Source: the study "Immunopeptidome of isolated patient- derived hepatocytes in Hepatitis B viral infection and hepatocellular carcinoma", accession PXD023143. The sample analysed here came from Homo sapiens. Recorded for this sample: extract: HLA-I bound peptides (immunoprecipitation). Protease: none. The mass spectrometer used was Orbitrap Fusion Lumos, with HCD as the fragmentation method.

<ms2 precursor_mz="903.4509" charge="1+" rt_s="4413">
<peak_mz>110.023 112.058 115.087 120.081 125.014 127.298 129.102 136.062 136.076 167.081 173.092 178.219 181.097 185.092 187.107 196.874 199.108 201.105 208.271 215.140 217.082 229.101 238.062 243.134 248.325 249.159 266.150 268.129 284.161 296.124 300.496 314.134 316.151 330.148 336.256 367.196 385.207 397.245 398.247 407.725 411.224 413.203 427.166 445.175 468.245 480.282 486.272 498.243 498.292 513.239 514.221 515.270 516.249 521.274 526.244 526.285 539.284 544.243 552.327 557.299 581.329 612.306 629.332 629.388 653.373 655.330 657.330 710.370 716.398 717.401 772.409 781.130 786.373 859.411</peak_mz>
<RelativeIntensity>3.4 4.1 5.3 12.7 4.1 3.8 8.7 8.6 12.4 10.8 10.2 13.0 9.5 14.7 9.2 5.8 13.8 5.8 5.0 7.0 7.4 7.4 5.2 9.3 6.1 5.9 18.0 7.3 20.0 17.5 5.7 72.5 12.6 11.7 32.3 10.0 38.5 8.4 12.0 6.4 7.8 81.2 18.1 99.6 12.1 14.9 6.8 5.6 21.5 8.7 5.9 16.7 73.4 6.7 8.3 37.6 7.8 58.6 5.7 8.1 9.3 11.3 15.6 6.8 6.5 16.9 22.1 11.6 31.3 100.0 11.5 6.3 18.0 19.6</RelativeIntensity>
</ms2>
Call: MPTDVLEV
Confidence: probable
Other candidates: PTDVMLLD (unlikely)
Different peptides fit this precursor.
Modified residues: none
Error: +1.9 ppm
Matched intensity: 27%
Bond coverage: 7 of 7
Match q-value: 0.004
Protein match: Eukaryotic initiation factor 4A-II (EIF4A2, Q14240)
Location: 217-224
Protein's organism: Homo sapiens
Measured neutral mass: 902.444 Da
Stretches of unproven order: none
Fragment annotation, taking the likeliest candidate: 201.11 a2, 229.10 b2, 330.15 b3, 427.17 b4-H2O, 445.18 b4, 516.25 a5, 544.24 b5, 629.33 a6, 657.33 b6, 772.41 y7, 786.37 b7